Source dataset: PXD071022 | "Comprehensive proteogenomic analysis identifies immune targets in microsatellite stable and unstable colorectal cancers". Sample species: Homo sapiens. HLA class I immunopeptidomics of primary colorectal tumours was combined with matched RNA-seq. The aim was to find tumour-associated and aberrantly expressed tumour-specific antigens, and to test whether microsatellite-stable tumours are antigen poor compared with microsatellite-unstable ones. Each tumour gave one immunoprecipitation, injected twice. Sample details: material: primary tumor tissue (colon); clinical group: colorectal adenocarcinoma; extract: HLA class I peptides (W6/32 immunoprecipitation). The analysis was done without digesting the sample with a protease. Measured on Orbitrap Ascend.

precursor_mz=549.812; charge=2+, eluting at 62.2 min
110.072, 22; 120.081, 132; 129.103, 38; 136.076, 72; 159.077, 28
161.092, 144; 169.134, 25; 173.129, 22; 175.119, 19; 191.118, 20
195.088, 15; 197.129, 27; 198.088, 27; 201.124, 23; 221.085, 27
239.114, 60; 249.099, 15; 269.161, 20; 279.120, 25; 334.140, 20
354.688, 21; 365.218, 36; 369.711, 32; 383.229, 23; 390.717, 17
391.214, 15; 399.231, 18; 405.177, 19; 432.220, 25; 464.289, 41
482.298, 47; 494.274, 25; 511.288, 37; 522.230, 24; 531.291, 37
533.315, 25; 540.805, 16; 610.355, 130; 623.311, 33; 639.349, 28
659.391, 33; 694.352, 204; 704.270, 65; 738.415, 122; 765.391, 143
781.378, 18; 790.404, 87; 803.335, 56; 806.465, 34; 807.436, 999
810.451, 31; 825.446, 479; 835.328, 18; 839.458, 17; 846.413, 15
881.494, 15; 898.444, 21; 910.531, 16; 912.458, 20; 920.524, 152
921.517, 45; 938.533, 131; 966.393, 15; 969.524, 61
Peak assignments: 161.092 [y2], 197.129 [b2], 383.229 [b4], 482.298 [b5], 610.355 [b6], 738.415 [b7], 825.446 [b8], 938.533 [b9], 365.218 [b4-H2O], 464.289 [b5-H2O], 807.436 [b8-H2O], 920.524 [b9-H2O], 169.134 [a2], 910.531 [a9], 540.805 [precursor-H2O++], 173.129 [internal SL-CO], 201.124 [internal SL], 511.288 [internal PVSVQ], 639.349 [internal PVSVQQ]
Plausible peptides:
* VPVSVQQSLAA: 98%
PTMs: none
Monoisotopic mass: 1097.6081 Da
Bond coverage: 7 of 10
Species: Homo sapiens
Neutral mass: 1097.609 Da
Likely also present: DAFAYVQER/2 at m/z 549.77, with 175.119 [y1], 334.140 [b3], 405.177 [b4], 432.220 [y3], 531.291 [y4], 694.352 [y5], 765.391 [y6], 912.458 [y7]